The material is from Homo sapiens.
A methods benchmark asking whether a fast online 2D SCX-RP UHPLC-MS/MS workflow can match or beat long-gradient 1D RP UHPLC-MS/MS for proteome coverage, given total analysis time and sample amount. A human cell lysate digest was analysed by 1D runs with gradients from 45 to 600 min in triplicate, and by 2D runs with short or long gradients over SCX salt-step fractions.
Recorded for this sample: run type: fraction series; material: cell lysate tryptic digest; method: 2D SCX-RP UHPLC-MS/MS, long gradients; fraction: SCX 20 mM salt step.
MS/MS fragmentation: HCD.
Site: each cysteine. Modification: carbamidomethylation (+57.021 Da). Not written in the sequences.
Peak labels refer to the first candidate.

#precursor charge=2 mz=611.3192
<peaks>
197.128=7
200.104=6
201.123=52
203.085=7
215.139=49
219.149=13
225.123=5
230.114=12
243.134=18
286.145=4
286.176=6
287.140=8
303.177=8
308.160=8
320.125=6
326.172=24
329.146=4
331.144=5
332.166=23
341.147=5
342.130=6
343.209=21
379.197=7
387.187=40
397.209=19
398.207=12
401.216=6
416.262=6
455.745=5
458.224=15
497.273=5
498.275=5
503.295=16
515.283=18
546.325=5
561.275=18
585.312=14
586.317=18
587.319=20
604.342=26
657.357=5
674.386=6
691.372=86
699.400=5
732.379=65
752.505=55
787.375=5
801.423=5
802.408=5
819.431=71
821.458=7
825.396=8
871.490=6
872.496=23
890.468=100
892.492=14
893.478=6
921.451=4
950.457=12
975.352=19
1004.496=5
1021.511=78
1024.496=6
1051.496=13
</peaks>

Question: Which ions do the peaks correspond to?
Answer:
303.18  y2
416.26  y3
503.30  y4
604.34  y5
691.37  y6
819.43  y7
890.47  y8
1021.51  y9
201.12  b2
332.17  b3
587.32  y5-17
801.42  y7-18
802.41  y7-17
401.22  y7-18^2
1004.50  y9-17
200.10  internal AQ
203.09  internal MA
331.14  internal MAQ

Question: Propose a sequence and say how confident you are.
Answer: SIMAQSTSIQR
P(correct): 99%